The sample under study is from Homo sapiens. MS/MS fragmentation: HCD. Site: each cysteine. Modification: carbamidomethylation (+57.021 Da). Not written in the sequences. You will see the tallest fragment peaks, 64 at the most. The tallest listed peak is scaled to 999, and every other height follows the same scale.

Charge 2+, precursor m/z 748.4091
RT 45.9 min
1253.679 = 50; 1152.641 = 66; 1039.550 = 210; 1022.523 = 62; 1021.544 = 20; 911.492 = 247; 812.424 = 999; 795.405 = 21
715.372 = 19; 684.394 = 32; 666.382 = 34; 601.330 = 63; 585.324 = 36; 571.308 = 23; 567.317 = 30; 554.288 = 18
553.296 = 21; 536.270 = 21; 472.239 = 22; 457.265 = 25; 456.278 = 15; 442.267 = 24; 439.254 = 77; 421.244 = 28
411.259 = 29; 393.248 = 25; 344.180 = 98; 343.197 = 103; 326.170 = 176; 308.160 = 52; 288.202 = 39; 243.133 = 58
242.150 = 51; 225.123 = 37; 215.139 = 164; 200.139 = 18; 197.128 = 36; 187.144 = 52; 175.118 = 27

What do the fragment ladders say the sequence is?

The precursor is at m/z 748.4091, its charge is 2+, and its neutral mass is 1494.804 Da.

For the y series, read from the C-terminus and start from water plus a proton (19.018):
y1 175.118: +156.100 = R
y2 288.202: +113.084 = L/I
y? 601.330: +313.128 = an unread stretch
y? 715.372: +114.042 = N
y? 812.424: +97.052 = P
y? 911.492: +99.068 = V
y? 1039.550: +128.058 = Q
y? 1152.641: +113.091 = L/I
y? 1253.679: +101.038 = T
Going from the last y ion to the whole peptide (MH+): 242.13 = a gap consistent with E + L/I, or K + N

b-ion series, N-terminus onward, starting at 1.007 (a proton):
b2 243.133: +242.126 = a gap consistent with E + L/I, or K + N
b3 344.180: +101.047 = T
b4 457.265: +113.085 = L/I
b5 585.324: +128.059 = Q
b6 684.394: +99.070 = V

Result: [gap 242.126]TLQVPN[gap 313.128]LR, incomplete where a mass is shown. L = Leu or Ile.

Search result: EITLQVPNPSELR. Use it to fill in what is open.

The gap of 242.126 is EI, calculated 242.127.
The gap of 313.128 is PSE, calculated 313.127.
Calculated mass 1494.804 Da; observed 1494.804 Da.

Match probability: 0.99
Fragment ions: 175.118 y1 | 197.128 internal VP | 215.139 a2 | 225.123 b2-H2O | 242.150 internal LQ | 243.133 b2 | 288.202 y2 | 326.170 b3-H2O | 343.197 internal TLQ | 344.180 b3 | 439.254 b4-H2O | 442.267 internal TLQV | 456.278 internal ITLQ | 457.265 b4 | 567.317 b5-H2O | 585.324 b5 | 601.330 y5 | 666.382 b6-H2O | 684.394 b6 | 715.372 y6 | 795.405 y7-NH3 | 812.424 y7 | 911.492 y8 | 1021.544 y9-H2O | 1022.523 y9-NH3 | 1039.550 y9 | 1152.641 y10 | 1253.679 y11